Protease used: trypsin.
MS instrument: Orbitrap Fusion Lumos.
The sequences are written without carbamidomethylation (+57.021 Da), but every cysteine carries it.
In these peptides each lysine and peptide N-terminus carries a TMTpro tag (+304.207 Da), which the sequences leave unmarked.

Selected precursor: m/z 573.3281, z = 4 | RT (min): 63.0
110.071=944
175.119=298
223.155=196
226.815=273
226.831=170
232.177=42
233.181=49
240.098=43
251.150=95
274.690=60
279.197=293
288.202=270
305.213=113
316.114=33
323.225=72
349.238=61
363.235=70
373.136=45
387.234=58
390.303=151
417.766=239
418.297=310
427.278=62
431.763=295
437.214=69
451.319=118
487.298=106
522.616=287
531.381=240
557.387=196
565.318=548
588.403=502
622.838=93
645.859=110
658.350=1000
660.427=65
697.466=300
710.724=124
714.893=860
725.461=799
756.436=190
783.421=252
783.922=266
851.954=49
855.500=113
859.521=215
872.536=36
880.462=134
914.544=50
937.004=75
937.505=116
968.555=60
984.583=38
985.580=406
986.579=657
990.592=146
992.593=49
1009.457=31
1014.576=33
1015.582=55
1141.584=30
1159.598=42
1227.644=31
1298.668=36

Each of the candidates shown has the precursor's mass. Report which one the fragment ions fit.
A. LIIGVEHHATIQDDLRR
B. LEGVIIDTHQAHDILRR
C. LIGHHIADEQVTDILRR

C = LIGHHIADEQVTDILRR. b and y ions matched in the spectrum: 5 for A, 5 for B and 21 for C.

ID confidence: 99%
Annotated peaks:
110.071,H immonium
175.119,y_1
223.155,internal HI-CO
251.150,internal HI
279.197,y_4 2+
305.213,tag ion
316.114,internal ADE
363.235,b_4 2+
373.136,internal DEQ
387.234,y_6 2+
390.303,a_1
418.297,b_1
427.278,y_3-NH3
431.763,b_5 2+
437.214,internal HIAD
522.616,y_13 3+
531.381,b_2
557.387,y_4
565.318,y_9 2+
588.403,b_3
622.838,y_10 2+
645.859,b_9 2+
658.350,y_11 2+
697.466,a_4
714.893,y_12 2+
725.461,b_4
756.436,y_6-NH3
783.421,y_13 2+
783.922,y_13 2+ isotope
851.954,y_14 2+
855.500,y_7-NH3
872.536,y_7
880.462,y_15 2+
937.004,y_16 2+
937.505,y_16 2+ isotope
1298.668,y_11-NH3